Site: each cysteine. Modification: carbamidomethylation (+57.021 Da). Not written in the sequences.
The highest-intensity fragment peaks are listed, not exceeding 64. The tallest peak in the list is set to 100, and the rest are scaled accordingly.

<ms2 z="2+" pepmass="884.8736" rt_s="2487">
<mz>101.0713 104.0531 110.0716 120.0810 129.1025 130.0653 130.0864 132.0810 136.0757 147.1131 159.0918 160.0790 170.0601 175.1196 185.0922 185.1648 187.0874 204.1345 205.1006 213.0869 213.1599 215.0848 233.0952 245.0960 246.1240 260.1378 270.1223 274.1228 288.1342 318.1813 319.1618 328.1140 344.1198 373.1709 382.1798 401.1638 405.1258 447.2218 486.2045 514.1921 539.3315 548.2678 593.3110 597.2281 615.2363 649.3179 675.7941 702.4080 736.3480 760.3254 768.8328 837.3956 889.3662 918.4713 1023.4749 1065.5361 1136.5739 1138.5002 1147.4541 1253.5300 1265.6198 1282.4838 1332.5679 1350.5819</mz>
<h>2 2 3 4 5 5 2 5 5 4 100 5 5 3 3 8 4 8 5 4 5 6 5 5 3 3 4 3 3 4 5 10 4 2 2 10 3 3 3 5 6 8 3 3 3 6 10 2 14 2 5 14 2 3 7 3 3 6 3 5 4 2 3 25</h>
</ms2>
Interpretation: MTWPDDWTSTTQDGK
Estimated probability: 99%
Other possibilities: none found
Formula: C76H109N19O28S
Precursor mass error: -4.7 ppm
Explained intensity: 71%
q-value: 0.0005
Order taken from the database: M1-T2
Annotation:
147.1131 y1
204.1345 y2
319.1618 y3
447.2218 y4
548.2678 y5
649.3179 y6
736.3480 y7
837.3956 y8
1023.4749 y9
1138.5002 y10
1253.5300 y11
1350.5819 y12
675.7941 y12 2+
768.8328 y13 2+
233.0952 b2
129.1025 y1-H2O
130.0864 y1-NH3
1332.5679 y12-H2O
760.3254 y13-NH3 2+
215.0848 b2-H2O
401.1638 b3-H2O
205.1006 a2
185.0922 internal PD-CO
213.0869 internal PD
260.1378 internal TW-CO
270.1223 internal TW-H2O
288.1342 internal TW
328.1140 internal PDD
514.1921 internal WPDD
101.0713 immonium Q
104.0531 immonium M
159.0918 immonium W

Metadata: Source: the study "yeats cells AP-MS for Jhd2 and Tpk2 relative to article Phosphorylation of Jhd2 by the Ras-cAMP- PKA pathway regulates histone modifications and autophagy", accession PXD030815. The specimen is from Saccharomyces cerevisiae. Yeast grown in YPD to OD600 1.0; bead-beater lysis; anti-FLAG or IgG bead pull-down of tagged bait; on-bead reduction, alkylation, trypsin digestion; C18 desalting; nanoLC (PepMap C18, 70 min gradient) on Q Exactive HF, DDA; Proteome Discoverer search with phosphosites. Conditions of this sample: material: affinity-purified protein complexes from cell lysate; medium: YPD rich medium; time: grown to OD600 1.0; extract: anti-FLAG or IgG bead affinity purification, on-bead trypsin digest. For digestion, trypsin was used. The mass spectrometer used was Q Exactive HF, with HCD as the fragmentation method.